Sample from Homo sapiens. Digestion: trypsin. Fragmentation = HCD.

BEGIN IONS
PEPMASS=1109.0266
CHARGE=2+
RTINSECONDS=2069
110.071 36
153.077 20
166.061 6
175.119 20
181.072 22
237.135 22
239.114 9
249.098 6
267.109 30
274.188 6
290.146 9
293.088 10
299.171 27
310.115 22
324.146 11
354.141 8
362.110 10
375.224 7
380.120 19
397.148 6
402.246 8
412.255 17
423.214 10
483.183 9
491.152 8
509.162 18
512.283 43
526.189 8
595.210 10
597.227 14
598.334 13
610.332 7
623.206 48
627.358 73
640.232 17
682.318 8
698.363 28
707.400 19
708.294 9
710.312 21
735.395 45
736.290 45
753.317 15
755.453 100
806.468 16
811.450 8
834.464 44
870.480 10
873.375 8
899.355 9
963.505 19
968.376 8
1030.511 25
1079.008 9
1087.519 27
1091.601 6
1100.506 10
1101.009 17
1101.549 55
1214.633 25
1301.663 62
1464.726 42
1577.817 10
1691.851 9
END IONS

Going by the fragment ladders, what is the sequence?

The 2+ precursor at m/z 1109.0266 corresponds to a neutral mass of 2216.039 Da.

For the y series, read from the C-terminus and start from water plus a proton (19.018):
y1 175.119: +156.101 = R
y2 274.188: +99.069 = V
y3 402.246: +128.058 = Q
y5 627.358: +225.112 = a mass that would fit P + Q
y6 755.453: +128.095 = K
y7 870.480: +115.027 = D
y8 1030.511: +160.031 = C(+57.02)
y9 1101.549: +71.038 = A
y10 1214.633: +113.084 = L/I
y11 1301.663: +87.030 = S
y12 1464.726: +163.063 = Y
y13 1577.817: +113.091 = L/I
y14 1691.851: +114.034 = N
Spacing between the final y ion and MH+: 525.19 = an open gap

b series, N-terminal end first, starting from the mass of a proton (1.007):
b1 181.072: +180.065 = H with the terminal +43.01
b2 310.115: +129.043 = E
b3 397.148: +87.033 = S
b4 526.189: +129.041 = E
b5 640.232: +114.043 = N
b6 753.317: +113.085 = L/I

So far the sequence reads (carb)-HESENLYSLAC(cam)DK[225.112]QVR, with masses in place of the unread parts. Any L could be I.

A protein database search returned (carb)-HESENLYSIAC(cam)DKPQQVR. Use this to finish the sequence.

225.112 Da is PQ, whose residues add up to 225.111.
The whole peptide comes to 2216.028 Da, against 2216.039 measured.

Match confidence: almost certain, 99%
Peak assignments: 175.119 y1; 274.188 y2; 402.246 y3; 627.358 y5; 755.453 y6; 870.480 y7; 1030.511 y8; 1101.549 y9; 1214.633 y10; 1301.663 y11; 1464.726 y12; 1577.817 y13; 1691.851 y14; 181.072 b1; 310.115 b2; 397.148 b3; 526.189 b4; 640.232 b5; 753.317 b6; 610.332 y5-NH3; 623.206 b5-NH3; 736.290 b6-NH3; 899.355 b7-NH3; 153.077 a1; 1100.506 parent-NH3++; 110.071 imm. H; 1101.009 parent-NH3++ 13C